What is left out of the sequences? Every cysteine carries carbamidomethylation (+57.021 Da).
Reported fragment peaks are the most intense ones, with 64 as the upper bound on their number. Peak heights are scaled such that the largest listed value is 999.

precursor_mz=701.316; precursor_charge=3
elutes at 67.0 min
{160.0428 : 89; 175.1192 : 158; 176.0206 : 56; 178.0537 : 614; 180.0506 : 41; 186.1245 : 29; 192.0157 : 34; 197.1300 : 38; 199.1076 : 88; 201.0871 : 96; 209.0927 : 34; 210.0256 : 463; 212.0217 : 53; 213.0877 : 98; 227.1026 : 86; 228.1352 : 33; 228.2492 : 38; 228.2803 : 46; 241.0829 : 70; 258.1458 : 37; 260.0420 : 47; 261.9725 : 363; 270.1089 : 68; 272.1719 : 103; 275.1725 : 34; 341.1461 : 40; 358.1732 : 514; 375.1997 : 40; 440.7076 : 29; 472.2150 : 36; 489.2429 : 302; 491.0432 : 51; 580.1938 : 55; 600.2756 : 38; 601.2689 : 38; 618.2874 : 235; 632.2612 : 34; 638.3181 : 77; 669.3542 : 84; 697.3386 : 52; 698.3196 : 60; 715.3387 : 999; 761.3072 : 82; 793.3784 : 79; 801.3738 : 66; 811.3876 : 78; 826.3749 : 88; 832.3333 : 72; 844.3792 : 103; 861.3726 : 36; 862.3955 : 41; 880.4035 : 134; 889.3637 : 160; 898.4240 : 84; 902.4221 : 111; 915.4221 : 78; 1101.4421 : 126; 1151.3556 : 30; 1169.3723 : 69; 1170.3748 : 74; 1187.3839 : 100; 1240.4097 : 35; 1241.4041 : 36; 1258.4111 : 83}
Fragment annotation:
m/z 275.1725: y(2)
m/z 638.3181: y(5)
m/z 801.3738: y(6)
m/z 902.4221: y(7)
m/z 632.2612: b(4)
m/z 761.3072: b(5)
m/z 832.3333: b(6)
m/z 889.3637: b(7)
m/z 1101.4421: b(9)
m/z 258.1458: y(2)-NH3
m/z 861.3726: a(7)
Top candidate: RWCEEAGPDVTYSFEQK, 90%
Mods: only the fixed ones; Theoretical neutral mass: 2100.9211 Da; Explained intensity: 11%; Bonds covered: 9 of 16; Measured neutral mass: 2100.926 Da

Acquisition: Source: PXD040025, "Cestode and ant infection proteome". Source organism: Temnothorax nylanderi. Haemolymph in ammonium bicarbonate, reduced (DTT), alkylated (iodoacetamide), LysC/trypsin digested, C18 StageTip; nanoLC 50 cm C18, 90 min gradient, Orbitrap Exploris 480 Top20 DDA with HCD. Digestion protease: trypsin. Peptides were fragmented with HCD.